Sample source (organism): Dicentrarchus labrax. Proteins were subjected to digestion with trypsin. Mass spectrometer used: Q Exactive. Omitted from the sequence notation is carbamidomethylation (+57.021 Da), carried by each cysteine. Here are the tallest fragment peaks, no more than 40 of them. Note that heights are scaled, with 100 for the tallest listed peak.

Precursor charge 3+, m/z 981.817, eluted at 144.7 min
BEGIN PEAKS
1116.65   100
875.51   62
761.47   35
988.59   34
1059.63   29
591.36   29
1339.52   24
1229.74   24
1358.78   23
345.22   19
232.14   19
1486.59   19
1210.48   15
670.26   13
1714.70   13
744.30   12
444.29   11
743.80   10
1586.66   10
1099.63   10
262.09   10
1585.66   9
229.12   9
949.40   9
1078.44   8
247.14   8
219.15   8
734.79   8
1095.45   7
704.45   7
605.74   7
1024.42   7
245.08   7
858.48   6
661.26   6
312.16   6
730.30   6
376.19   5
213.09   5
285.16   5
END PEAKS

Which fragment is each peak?
ion	m/z
y2+	232.14
y3+	345.22
y4+	444.29
y5+	591.36
y6+	704.45
y7+	761.47
y8+	875.51
y9+	988.59
y10+	1059.63
y11+	1116.65
y12+	1229.74
y13+	1358.78
b2+	262.09
b9+	1024.42
b10+	1095.45
b11+	1210.48
b11++	605.74
b12+	1339.52
b12++	670.26
b13+	1486.59
b13++	743.80
b14+	1585.66
b15+	1714.70
y8-NH3+	858.48
y11-NH3+	1099.63
b12-H2O++	661.26
b13-H2O++	734.79
int FV-CO	219.15
int VE	229.12
int DE	245.08
int FV	247.14
int LNG	285.16
int EFV	376.19
b13++ 13C	744.30
b14+ 13C	1586.66

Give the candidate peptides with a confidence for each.
- TCGGFTRDEADEFVEIGALNGIFVLGR (99%)

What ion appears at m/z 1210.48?
m/z 1210.48 is assigned as b11+, that is, the first 11 residues (TCGGFTRDEAD), charge 1+.

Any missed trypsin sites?
The chain stayed uncut after R7, which makes 1.

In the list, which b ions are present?
b2, b9, b10, b11, b12, b13, b14 and b15.